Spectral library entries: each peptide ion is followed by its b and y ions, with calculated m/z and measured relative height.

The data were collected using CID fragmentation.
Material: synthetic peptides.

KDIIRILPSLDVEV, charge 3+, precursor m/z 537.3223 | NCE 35
244.129 1 b2
247.129 2 y2
313.703 1 b5^2+
346.197 1 y3
357.213 1 b3
370.245 1 b6^2+
426.787 1 b7^2+
461.224 1 y4
470.297 1 b4
475.313 1 b8^2+
518.829 1 b9^2+
570.835 1 y10^2+
574.308 1 y5
575.371 1 b10^2+
626.398 1 b5
632.885 8 b11^2+
661.340 1 y6
682.419 19 b12^2+
741.432 1 y13^2+
746.940 100 b13^2+
758.393 1 y7
852.567 1 b7
1149.735 1 b10
1264.762 1 b11

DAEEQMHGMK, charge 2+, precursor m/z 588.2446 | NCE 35
187.071 15 b2
278.153 7 y2
316.114 14 b3
335.175 51 y3
430.691 6 y7^2+
445.157 13 b4
472.234 46 y4
495.213 62 y8^2+
515.192 26 b9^2+
530.731 100 y9^2+
573.215 10 b5
603.274 47 y5
704.256 11 b6
731.333 56 y6
841.315 51 b7
860.375 80 y7
898.336 15 b8
989.418 28 y8
1029.376 50 b9
1060.455 1 y9

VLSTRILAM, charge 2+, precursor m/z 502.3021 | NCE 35
150.058 13 y1
213.160 28 b2
221.095 41 y2
279.174 1 b5^2+
300.192 3 b3
302.186 1 y5^2+
334.180 6 y3
352.710 1 y6^2+
392.258 4 b7^2+
396.226 3 y7^2+
401.239 1 b4
427.777 23 b8^2+
447.264 6 y4
452.768 3 y8^2+
557.341 9 b5
603.365 3 y5
670.425 15 b6
704.412 5 y6
783.509 88 b7
791.444 100 y7
854.546 47 b8
904.528 3 y8